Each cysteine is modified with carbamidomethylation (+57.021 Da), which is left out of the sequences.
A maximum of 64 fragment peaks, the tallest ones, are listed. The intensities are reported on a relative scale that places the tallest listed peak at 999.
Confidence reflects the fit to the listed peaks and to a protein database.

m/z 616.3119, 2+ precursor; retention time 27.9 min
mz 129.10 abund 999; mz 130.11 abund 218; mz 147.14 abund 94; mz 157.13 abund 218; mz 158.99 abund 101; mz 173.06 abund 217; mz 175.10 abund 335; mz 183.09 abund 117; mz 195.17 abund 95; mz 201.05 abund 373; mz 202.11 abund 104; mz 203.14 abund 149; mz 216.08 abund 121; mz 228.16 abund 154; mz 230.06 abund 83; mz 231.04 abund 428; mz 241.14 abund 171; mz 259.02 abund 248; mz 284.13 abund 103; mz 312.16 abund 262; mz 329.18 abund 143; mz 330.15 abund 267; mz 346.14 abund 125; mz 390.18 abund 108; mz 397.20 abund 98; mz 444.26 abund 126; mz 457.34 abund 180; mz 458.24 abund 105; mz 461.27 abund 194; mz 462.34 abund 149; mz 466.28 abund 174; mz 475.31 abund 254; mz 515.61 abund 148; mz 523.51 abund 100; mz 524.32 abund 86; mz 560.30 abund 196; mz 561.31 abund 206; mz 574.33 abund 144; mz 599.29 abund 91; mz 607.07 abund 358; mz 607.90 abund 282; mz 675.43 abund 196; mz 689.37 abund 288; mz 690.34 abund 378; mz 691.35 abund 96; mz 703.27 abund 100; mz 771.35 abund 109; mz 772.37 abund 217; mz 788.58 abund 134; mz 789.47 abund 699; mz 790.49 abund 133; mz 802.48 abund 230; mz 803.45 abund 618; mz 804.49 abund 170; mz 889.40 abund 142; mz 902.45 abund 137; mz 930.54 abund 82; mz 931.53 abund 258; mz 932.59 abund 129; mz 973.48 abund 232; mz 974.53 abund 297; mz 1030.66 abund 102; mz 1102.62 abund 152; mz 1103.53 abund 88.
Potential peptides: {"EEAINTVEQAK": "secure"}
Modified residues: none | Monoisotopic mass: 1230.6092 Da | Precursor mass error: +0.0 ppm | Matched intensity: 41% | Source protein: IF2 family translation initiation factor (MSMEI_1908, I7FA18) | Position in protein: 170-180 | Taxon: Mycolicibacterium smegmatis | Neutral mass: 1230.609 Da | Stretches of unproven order: Q9-A10
Peaks accounted for: 147.14 = y1; 346.14 = y3; 475.31 = y4; 574.33 = y5; 675.43 = y6; 789.47 = y7; 902.45 = y8; 973.48 = y9; 1102.62 = y10; 259.02 = b2; 330.15 = b3; 129.10 = y1-H2O; 772.37 = y7-NH3; 241.14 = b2-H2O; 312.16 = b3-H2O; 231.04 = a2; 329.18 = y3-NH3 or y6-H2O++; 607.07 = parent-H2O++; 790.49 = y7 isotope; 1103.53 = y10 isotope

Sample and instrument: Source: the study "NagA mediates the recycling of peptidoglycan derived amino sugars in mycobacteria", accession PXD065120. The sample originates from Mycolicibacterium smegmatis. Sample details: material: whole cells; medium: Middlebrook 7H9; time: mid-exponential phase (OD600 0.8); genotype: nagA deletion mutant. The proteins were cleaved with trypsin. Spectra were acquired on Orbitrap Fusion. MS2 resolution: low (0.5 m/z tolerance).